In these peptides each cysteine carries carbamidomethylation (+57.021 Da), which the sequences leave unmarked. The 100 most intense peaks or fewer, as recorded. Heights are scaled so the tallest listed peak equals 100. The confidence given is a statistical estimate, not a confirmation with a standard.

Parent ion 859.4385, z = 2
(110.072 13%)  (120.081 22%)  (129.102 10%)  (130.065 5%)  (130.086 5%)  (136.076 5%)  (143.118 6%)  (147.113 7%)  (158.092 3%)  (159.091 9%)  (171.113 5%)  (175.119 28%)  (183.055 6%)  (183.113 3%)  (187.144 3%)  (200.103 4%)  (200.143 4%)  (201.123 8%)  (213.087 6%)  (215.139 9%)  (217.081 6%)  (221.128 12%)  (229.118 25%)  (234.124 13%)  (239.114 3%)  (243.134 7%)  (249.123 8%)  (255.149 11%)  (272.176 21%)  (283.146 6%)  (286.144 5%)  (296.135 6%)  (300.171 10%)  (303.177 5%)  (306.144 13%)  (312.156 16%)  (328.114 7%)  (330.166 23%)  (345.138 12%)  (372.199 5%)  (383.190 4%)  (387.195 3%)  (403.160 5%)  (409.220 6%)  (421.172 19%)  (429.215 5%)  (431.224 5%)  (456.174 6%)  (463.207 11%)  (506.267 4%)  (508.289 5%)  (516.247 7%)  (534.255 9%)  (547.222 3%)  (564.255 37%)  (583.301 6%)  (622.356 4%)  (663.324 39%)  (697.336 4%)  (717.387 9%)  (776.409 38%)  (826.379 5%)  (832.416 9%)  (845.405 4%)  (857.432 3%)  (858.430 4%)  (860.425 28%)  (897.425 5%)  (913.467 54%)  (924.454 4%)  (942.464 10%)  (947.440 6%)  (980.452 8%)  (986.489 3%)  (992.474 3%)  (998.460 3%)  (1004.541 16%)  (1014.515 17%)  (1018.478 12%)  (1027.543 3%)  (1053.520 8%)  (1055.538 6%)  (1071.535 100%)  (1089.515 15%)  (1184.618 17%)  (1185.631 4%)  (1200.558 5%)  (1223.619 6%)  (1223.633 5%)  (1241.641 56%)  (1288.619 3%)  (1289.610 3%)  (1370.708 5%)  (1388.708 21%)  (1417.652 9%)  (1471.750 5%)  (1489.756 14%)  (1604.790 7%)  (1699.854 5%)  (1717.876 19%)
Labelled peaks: 175.119 = y1 +R; 303.177 = y2 +Q; 463.207 = y3 +C; 564.255 = y4 +T; 663.324 = y5 +V; 776.409 = y6 +L; 913.467 = y7 +H; 1014.515 = y8 +T; 1071.535 = y9 +G; 1184.618 = y10 +I; 1241.641 = y11 +G; 1388.708 = y12 +F; 1489.756 = y13 +T; 1604.790 = y14 +D; 229.118 = b2 +ID; 330.166 = b3 +T; 534.255 = b5 +FG; 942.464 = b9; 158.092 = y1-NH3; 1053.520 = y9-H2O; 1223.633 = y11-H2O; 1370.708 = y12-H2O; 1471.750 = y13-H2O; 312.156 = b3-H2O; 516.247 = b5-H2O; 924.454 = b9-H2O; 201.123 = a2; 1717.876 = prec; 143.118 = int GI-CO; 171.113 = int GI; 217.081 = int DT; 221.128 = int TF-CO; 239.114 = int TH; 249.123 = int TF; 296.135 = int GTH; 306.144 = int TFG; 409.220 = int IGTH; 421.172 = int DTFG; 110.072 = H immonium; 120.081 = F immonium; 1185.631 = y10 isotope
Leading candidate: IDTFGIGTHLVTCQR
Confidence in the match: 99%
Other contenders: none
Mods: only the fixed ones
Molecular formula: C74H120N22O23S
Error: +0.4 ppm
Bond coverage: 14 of 14

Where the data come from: The study covers Spodoptera frugiperda and Trichoplusia ni. The sample: strain: Sf21; material: cells; extract: tryptic peptides, high pH reversed-phase prefractionated; method: MaxQuant Andromeda peak list, HCD FTMS. The proteins underwent trypsin digestion. These are deconvoluted peaks, so an ion of higher charge, the precursor included, can appear at its 1+ m/z.